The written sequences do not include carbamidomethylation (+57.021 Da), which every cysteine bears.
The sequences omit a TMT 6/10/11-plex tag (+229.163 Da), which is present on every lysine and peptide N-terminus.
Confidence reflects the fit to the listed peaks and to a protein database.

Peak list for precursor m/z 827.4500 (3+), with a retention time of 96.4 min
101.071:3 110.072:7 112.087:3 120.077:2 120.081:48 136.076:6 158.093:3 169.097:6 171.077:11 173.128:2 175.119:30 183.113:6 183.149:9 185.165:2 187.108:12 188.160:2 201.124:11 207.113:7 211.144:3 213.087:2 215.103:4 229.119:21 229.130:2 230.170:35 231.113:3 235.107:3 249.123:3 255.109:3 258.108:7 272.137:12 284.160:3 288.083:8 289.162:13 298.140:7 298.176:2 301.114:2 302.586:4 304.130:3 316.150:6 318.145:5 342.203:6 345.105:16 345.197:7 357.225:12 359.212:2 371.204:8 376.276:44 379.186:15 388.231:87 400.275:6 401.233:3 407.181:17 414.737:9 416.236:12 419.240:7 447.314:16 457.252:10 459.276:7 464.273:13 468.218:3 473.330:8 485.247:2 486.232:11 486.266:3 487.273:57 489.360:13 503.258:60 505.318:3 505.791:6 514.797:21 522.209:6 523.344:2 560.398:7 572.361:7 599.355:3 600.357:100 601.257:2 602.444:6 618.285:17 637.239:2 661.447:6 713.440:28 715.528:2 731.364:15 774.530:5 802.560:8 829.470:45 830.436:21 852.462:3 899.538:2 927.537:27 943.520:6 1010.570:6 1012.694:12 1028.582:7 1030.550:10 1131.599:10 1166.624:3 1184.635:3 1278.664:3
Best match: DAAIIDVTSSFTSLVLDN[Deamidated]VNR
Reliability: high
Lower-ranked matches: none in contention
PTMs: deamidation on N18
Chemical formula: C105[13C]4H179N26[15N]O38
Calculated monoisotopic mass: 2479.3009 Da
Peak assignments:
mz,ion
600.357,b4
388.231,y3
503.258,y4
487.273,b3
120.081,Imm-F
230.170,whole tag
175.119,y1
713.440,b5
927.537,b7
229.119,int(ID)
830.436,y7
618.285,y5
731.364,y6
289.162,y2
416.236,b2
272.137,y2-NH3
187.108,int(DV-CO)
201.124,int(VT)
486.232,y4-NH3
1131.599,y10
1030.550,y9
371.204,y3-NH3
298.140,int(DVT-H2O)
345.197,b1
1028.582,b8
459.276,a3
572.361,a4
207.113,int(SF-CO)
1010.570,b8-H2O
943.520,y8
183.113,int(VT-H2O)
342.203,int(IID)
316.150,int(DVT)
215.103,int(DV)
1184.635,b10-H2O
112.087,Imm-R-NH3
231.113,int(FT-H2O)
1278.664,y11
249.123,int(FT)
235.107,int(SF)
158.093,y1-NH3
899.538,a7
485.247,y4-H2O
601.257,y5-NH3
173.128,int(VT-CO)

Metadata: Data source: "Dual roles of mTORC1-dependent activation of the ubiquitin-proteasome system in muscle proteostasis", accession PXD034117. Sample species: Mus musculus. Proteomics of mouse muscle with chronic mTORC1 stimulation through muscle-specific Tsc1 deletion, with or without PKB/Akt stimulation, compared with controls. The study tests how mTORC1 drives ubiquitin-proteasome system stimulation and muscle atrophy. The sample: material: skeletal muscle. Digestion was done with trypsin. Acquired on Q Exactive HF.